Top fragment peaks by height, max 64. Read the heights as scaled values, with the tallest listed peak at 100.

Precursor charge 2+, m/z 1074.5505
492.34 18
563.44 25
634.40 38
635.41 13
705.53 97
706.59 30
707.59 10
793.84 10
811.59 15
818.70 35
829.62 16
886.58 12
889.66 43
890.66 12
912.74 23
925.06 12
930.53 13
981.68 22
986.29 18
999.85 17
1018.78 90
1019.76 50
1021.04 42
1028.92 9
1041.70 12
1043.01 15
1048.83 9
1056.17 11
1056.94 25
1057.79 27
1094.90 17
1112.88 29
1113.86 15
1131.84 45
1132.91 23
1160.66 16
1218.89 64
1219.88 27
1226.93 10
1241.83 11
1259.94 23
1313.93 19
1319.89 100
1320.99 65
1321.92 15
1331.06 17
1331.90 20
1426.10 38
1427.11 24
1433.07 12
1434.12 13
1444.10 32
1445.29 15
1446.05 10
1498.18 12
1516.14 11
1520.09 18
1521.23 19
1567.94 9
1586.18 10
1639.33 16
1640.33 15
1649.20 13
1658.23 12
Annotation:
ion	m/z
y4	492.34
y5	563.44
y6	634.40
y7	705.53
y8	818.70
y9	889.66
y10	1018.78
y11	1131.84
y12	1218.89
y13	1319.89
y14	1433.07
y15	1520.09
y16	1649.20
b8	829.62
b12	1259.94
b14	1444.10
b16	1586.18
b8-H2O	811.59
b9-H2O	912.74
b11-H2O	1112.88
b12-H2O	1241.83
y6 13C	635.41
y7 13C	706.59
y9 13C	890.66
y10 13C	1019.76
y11 13C	1132.91
y12 13C	1219.88
y13 13C	1320.99
y14 13C	1434.12
b14 13C	1445.29
y15 13C	1521.23
Leading candidate: VAELSESLTSIEAIAAASEEK
Estimated confidence: 99%
Mods: none
Monoisotopic mass: 2147.0845 Da
Precursor error: +0.9 ppm
Share of listed intensity explained: 65%
Cleavage: one end was not made by the enzyme

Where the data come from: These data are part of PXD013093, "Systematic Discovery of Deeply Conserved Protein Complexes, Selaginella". The origin of the sample is Selaginella moellendorffii. Recorded for this sample: run type: fraction series; material: green tissue; extract: native protein extract, size exclusion chromatography; fraction: SEC fraction 03. Proteolysis: trypsin. Instrument used: Orbitrap Fusion Lumos. Low-resolution MS/MS; allow 0.5 m/z on fragment masses.